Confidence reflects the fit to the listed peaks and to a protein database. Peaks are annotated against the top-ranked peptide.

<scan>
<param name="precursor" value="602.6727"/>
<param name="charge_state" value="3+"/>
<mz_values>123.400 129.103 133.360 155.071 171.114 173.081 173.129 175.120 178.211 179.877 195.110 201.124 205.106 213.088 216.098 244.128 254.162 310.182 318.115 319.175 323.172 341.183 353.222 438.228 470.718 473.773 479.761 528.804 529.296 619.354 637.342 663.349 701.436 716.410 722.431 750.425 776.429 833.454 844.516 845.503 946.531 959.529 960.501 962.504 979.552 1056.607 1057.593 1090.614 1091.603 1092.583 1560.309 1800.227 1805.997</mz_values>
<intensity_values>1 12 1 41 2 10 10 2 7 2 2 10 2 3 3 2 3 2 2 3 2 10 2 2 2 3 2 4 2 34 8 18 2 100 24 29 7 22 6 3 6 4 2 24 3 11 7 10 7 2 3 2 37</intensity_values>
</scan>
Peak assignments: y1 (175.120), int(PD) (213.088), int(DK) (244.128), b2 (254.162), y5++ (310.182), b7++ (319.175), int(PDK) (341.183), y9++ (528.804), y5 (619.354), b7 (637.342), y6 (716.410), a8 (722.431), b8 (750.425), y7 (844.516), y8 (959.529), b10 (962.504), b11 (1090.614), precursor (1805.997)
Best match: PRPGAGTLPDKPPVFTR
ID confidence: firm
Modifications: none
Formula: C82H132N24O22
Calculated mass: 1804.9948 Da
From protein: Adenylyl cyclase-associated protein (LOC113502194, A0A7E5WFG4)
Taxon: Trichoplusia ni
Measured neutral mass: 1804.996 Da
Cleavage: one end was not made by the enzyme
Residues whose order the peaks leave open: P1-R2, P3-T7, P13-T16

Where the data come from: Species listed for the study: Spodoptera frugiperda and Trichoplusia ni. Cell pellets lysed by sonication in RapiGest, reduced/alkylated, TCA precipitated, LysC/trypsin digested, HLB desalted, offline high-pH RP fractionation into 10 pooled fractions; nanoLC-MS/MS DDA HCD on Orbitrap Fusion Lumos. Sample conditions: strain: High Five; material: cells; extract: tryptic peptides, high pH reversed-phase prefractionated; method: MaxQuant Andromeda peak list, HCD FTMS. The proteins had been digested by trypsin. Note that fragments of known charge are reported as if singly charged.